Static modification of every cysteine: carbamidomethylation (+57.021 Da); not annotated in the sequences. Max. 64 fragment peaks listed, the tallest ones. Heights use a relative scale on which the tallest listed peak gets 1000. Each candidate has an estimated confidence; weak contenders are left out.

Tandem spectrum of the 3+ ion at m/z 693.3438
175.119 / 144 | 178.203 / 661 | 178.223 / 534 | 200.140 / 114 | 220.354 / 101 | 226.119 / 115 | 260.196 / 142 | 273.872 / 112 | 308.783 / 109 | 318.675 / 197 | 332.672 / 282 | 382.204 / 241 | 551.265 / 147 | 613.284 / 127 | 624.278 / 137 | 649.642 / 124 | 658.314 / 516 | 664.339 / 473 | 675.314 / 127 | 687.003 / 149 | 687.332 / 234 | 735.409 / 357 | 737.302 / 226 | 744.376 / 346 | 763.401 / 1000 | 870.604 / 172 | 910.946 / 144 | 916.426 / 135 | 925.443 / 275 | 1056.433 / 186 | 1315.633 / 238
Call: RPCLHVPACKDPEEEKL [90%]
Mods: only the fixed ones
Formula: C88H144N26O28S2
Precursor error: +0.5 ppm
Backbone bonds with an ion: 4 of 16
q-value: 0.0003
Precursor neutral mass: 2077.010 Da
Peak assignments:
763.401	b6
658.314	y11^2
664.339	b5
735.409	a6
744.376	y6
332.672	b5^2
382.204	b6^2
1315.633	y11
687.332	parent-H2O^3
260.196	y2
613.284	int(PEEEK)

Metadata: This sample is of Macaca mulatta origin. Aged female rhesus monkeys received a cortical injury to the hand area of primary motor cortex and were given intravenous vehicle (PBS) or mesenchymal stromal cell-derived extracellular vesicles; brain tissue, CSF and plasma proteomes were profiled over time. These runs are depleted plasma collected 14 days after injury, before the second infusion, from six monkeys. Recorded for this sample: material: depleted plasma; health: cortical injury of primary motor cortex; time: 14 days after injury (before second infusion). Protease used: trypsin. Spectra were acquired by HCD fragmentation; the instrument was Orbitrap Fusion Lumos.